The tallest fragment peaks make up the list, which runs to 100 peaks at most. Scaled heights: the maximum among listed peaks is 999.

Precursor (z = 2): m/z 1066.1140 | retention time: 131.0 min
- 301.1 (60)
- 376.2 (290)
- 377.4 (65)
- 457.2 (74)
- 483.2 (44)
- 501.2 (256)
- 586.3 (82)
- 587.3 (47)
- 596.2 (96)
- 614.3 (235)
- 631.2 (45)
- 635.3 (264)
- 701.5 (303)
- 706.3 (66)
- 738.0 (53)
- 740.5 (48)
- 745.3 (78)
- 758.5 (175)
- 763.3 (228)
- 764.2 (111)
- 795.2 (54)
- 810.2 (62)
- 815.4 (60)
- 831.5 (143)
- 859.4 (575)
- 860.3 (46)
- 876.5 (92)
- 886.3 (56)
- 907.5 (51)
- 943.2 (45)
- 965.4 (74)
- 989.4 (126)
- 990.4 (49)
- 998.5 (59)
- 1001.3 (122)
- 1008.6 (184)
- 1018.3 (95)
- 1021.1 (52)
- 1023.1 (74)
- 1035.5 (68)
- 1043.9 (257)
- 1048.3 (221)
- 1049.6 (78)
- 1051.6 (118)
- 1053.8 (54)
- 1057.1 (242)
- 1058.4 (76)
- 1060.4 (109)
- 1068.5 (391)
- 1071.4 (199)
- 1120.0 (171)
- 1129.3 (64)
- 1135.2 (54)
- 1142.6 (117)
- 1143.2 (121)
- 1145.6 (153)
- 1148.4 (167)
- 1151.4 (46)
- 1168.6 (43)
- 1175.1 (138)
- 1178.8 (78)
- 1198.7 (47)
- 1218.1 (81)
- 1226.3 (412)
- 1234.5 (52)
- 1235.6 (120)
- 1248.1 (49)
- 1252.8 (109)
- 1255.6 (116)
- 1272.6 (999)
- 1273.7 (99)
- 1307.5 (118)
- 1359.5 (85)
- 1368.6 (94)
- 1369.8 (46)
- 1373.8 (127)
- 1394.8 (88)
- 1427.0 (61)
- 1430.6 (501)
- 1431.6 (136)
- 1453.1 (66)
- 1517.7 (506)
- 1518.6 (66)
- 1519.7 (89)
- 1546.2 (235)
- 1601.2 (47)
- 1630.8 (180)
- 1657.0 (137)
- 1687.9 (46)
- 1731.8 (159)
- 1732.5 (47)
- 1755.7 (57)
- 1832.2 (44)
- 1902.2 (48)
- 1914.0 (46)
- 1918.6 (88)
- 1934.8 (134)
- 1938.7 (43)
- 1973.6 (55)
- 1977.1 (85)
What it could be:
- (tmt)-AVTISGTPDAIIQC(cam)VK(tmt): 0.99
PTMs: a TMT 6/10/11-plex tag on the N-terminus, carbamidomethylation on C14 and a TMT 6/10/11-plex tag on K16; Bond coverage: 13 of 15; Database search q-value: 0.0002; Species: Homo sapiens; Precursor neutral mass: 2130.213 Da
Fragment ions:
1272.6: y9
859.4: b7
1517.7: y12
1430.6: y11
701.5: b5
376.2: y1
635.3: y3
501.2: b3
1057.1: p-H2O(2+)
614.3: b4
763.3: y4
1071.4: b9
1630.8: y13
758.5: b6
1731.8: y14
1431.6: y11 iso1
1373.8: y10
989.4: y6
1142.6: b10
1255.6: b11
764.2: y4 iso1
1060.4: y7
1273.7: y9 iso1
596.2: b4-H2O
1368.6: b12
876.5: y5
586.3: a4
745.3: y4-H2O
457.2: y2-H2O
1518.6: y12 iso1
301.1: b1
1755.7: b15
990.4: y6 iso1
740.5: b6-H2O
860.3: b7 iso1
1369.8: b12 iso1
483.2: b3-H2O

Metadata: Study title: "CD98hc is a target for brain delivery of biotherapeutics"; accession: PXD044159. The sample was obtained from Homo sapiens. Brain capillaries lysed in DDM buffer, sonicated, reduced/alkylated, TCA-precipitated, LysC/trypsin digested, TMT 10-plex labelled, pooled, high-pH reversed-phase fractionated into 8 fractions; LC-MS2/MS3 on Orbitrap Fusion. Protease used: trypsin. Peptides were fragmented with CID and the spectra were recorded on Orbitrap Fusion. The fragment scans are low resolution (about ±0.5 m/z).